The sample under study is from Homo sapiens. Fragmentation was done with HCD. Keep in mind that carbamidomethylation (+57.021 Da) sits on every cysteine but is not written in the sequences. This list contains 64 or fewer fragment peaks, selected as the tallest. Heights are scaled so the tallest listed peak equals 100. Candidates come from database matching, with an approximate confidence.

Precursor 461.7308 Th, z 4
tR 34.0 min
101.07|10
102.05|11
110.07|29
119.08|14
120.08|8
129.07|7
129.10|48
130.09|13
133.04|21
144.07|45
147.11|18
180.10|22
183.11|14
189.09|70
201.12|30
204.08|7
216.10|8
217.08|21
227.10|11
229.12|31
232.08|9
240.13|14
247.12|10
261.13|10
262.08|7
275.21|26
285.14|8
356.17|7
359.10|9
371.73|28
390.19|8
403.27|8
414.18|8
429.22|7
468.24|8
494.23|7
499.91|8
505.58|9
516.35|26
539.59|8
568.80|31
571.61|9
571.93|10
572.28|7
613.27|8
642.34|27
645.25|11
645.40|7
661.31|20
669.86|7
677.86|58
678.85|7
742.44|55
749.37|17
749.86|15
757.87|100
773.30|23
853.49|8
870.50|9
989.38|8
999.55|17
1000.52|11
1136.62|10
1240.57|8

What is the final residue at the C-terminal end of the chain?
Lysine (K).

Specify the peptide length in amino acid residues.
15 amino acid residues.

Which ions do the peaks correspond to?
147.11 = y1, 275.21 = y2, 403.27 = y3, 516.35 = y4, 645.40 = y5, 742.44 = y6, 371.73 = y6++, 870.50 = y7, 999.55 = y8, 1136.62 = y9, 568.80 = y9++, 642.34 = y10++, 677.86 = y11++, 757.87 = y12++, 505.58 = y12+++, 229.12 = b2, 129.10 = y1-H2O, 130.09 = y1-NH3, 853.49 = y7-NH3, 414.18 = b7-H2O++, 201.12 = a2, 189.09 = int. DT-CO, 204.08 = int. CA-CO, 217.08 = int. DT, 227.10 = int. PE, 232.08 = int. CA, 262.08 = int. TC, 285.14 = int. FH, 356.17 = int. AFH, 468.24 = int. QPEL, 101.07 = imm. Q, 102.05 = imm. E, 110.07 = imm. H, 120.08 = imm. F, 133.04 = imm. C(cam)

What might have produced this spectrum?
LDTCAFHEQPELQKK (99%)

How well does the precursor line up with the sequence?
Theoretical m/z = 461.7306, thus error = +0.4 ppm.

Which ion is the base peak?
The signal at m/z 757.87 is annotated y12++: the last 12 residues (CAFHEQPELQKK), charge 2+.

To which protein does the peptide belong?
Cystatin-S (CST4, P01036), residues 101 to 115; it is shared, with other genes numbering 2.